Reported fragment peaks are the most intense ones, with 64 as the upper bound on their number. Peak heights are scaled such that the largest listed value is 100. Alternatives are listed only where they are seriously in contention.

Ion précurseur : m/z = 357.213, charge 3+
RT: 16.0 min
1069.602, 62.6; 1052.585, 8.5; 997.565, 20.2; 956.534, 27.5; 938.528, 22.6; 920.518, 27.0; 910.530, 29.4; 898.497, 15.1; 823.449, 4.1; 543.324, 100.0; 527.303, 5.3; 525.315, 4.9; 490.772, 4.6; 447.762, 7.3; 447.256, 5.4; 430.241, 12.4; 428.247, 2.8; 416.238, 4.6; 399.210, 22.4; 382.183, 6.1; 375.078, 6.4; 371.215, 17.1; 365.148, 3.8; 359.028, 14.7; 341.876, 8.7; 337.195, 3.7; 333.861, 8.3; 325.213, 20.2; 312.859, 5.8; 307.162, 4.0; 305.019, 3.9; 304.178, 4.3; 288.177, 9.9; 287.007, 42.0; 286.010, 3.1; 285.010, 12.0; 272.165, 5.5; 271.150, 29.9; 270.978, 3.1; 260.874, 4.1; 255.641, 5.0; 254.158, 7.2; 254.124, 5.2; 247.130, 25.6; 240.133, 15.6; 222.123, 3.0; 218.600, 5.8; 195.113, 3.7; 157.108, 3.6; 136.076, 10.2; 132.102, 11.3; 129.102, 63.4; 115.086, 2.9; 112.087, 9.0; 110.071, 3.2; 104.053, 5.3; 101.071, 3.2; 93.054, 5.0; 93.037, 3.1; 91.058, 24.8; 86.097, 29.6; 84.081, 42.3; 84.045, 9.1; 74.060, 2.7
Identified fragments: y1 at 132.102 | y5 at 543.324 | y5^2 at 272.165 | b2 at 271.150 | b3 at 399.210 | b4 at 527.303 | b8 at 938.528 | y5-H2O at 525.315 | b2-NH3 at 254.124 | b3-NH3 at 382.183 | b4-NH3^2 at 255.641 | b8-H2O at 920.518 | a3 at 371.215 | a8 at 910.530 | Imm-T at 74.060 | Imm-Q-NH3 at 84.045 | Imm-K-NH3 at 84.081 | Imm-L/I at 86.097 | Imm-Q at 101.071 | Imm-R-NH3 at 112.087
Putative peptide: RNQKPRGTL
How sure: 99%
PTMs: none
Molecular formula: C44H80N18O13
Monoisotopic mass: 1068.6152 Da
Matched intensity: 43%
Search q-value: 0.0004
Protein: Oxysterol-binding protein-related protein 11 (OSBPL11, Q9BXB4)
Residues: 98-106
Organism: Homo sapiens
Observed mass: 1068.617 Da
Stretches of unproven order: R1-N2, P5-T8

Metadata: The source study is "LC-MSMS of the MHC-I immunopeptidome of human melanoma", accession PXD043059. Taxon: Homo sapiens. Sample conditions: extract: MHC class I immunoprecipitated peptides. Digestion: none; peptides measured without protease treatment. The instrument was orbitrap.